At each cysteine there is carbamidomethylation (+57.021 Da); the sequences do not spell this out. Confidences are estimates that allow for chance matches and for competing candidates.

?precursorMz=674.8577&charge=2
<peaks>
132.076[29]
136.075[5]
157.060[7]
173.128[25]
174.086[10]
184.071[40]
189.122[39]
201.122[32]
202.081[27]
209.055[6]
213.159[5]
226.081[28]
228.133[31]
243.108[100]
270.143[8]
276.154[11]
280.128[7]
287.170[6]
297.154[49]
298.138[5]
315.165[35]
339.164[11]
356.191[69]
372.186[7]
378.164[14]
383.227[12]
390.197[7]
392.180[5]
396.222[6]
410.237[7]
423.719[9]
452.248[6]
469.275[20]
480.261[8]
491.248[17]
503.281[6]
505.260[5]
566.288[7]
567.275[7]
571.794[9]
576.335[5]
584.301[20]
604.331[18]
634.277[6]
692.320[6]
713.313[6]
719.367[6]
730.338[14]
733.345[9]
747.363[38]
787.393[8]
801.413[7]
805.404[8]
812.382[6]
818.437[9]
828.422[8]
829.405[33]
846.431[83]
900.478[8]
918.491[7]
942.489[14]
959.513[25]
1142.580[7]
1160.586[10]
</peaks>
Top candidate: NQLLDYVINSLG, very strong, 99%
Mass error: -1.9 ppm
Bond coverage: 9 of 11
Measured neutral mass: 1347.701 Da
Cleavage: one end was not made by the enzyme
Peak assignments: y2 (189.122) | y3 (276.154) | y4 (390.197) | y5 (503.281) | b2 (243.108) | b3 (356.191) | b4 (469.275) | b5 (584.301) | b6 (747.363) | b7 (846.431) | b8 (959.513) | b10 (1160.586) | y4-H2O (372.186) | b2-NH3 (226.081) | b3-NH3 (339.164) | b4-NH3 (452.248) | b5-H2O (566.288) | b5-NH3 (567.275) | b6-NH3 (730.338) | b7-H2O (828.422) | b7-NH3 (829.405) | b8-NH3 (942.489) | b10-H2O (1142.580) | a6 (719.367) | a7 (818.437) | int(SL-CO) (173.128) | int(NS-CO) (174.086) | int(NS-H2O) (184.071) | int(SL) (201.122) | int(NS) (202.081) | int(VI) (213.159) | int(IN) (228.133) | int(INS-H2O) (297.154) | int(INS) (315.165) | int(DYV) (378.164) | int(LDY) (392.180) | int(LDYV) (491.248) | int(LLDY) (505.260) | immonium Y (136.075)

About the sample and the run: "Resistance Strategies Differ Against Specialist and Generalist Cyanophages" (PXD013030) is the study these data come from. Sample details: organism: Synechococcus; treatment: cyanophage infection. The peptides result from digestion with trypsin. The instrument in this experiment was Q Exactive; ions were fragmented by HCD.